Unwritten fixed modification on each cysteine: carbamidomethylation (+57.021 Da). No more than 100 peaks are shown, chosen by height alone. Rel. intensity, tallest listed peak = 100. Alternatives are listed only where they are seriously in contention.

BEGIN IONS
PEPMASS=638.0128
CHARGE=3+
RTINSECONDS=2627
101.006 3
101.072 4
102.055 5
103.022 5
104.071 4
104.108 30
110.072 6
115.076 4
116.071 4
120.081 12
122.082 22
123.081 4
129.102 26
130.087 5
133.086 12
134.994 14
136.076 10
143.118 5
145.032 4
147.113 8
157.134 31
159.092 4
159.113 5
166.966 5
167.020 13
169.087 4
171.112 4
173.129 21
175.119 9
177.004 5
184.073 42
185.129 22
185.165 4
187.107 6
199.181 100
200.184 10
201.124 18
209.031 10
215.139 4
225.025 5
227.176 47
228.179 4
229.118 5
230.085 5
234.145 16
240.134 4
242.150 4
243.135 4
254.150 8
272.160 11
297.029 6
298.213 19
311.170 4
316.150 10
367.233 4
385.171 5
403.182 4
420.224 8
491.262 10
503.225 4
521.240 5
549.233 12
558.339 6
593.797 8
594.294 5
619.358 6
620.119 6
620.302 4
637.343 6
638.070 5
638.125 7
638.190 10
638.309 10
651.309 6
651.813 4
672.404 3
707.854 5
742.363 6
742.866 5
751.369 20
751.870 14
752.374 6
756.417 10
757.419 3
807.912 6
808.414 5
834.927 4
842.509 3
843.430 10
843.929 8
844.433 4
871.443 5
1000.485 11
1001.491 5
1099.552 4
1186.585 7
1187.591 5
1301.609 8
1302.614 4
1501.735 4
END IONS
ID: LIAISLDSVEDHKAWSK - very high
Modifications: none | Precursor mass error: +3.3 ppm | Explained intensity: 51% | Neutral mass: 1911.017 Da
Peak labels:
a2 199.181
b2 227.176
y1-H2O 129.102
y13++ 751.369
b3 298.213
y2 234.145
y13++ iso1 751.870
internal AIS 272.160
y8 1000.485
y15++ 843.430
y4 491.262
internal SLD 316.150
y6 756.417
a2 iso1 200.184
y1 147.113
y3 420.224
y15++ iso1 843.929
internal AIS-H2O 254.150
y10++ 593.797
y11 1301.609
y10 1186.585
y13++ iso2 752.374
y14++ 807.912
y5 619.358
y13-H2O++ 742.363
y11++ 651.309
imm(H) 110.072
y13-H2O++ iso1 742.866
y8 iso1 1001.491
y7 871.443
y12++ 707.854
y14++ iso1 808.414
y10++ iso1 594.294
y10 iso1 1187.591
y1-NH3 130.087
imm(E) 102.055
y15++ iso2 844.433
imm(W) 159.092
y11++ iso1 651.813
y13 1501.735
y11 iso1 1302.614
y9 1099.552
internal SLDS 403.182
b2 iso1 228.179
y6 iso1 757.419

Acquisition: The biological source of the sample is Macrostomum lignano. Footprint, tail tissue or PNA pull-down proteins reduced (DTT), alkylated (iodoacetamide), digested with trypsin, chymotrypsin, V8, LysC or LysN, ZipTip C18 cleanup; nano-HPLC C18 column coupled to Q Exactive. The sample: strain: DV1. Cleavage enzyme: trypsin. Recorded with HCD fragmentation (instrument: Q Exactive).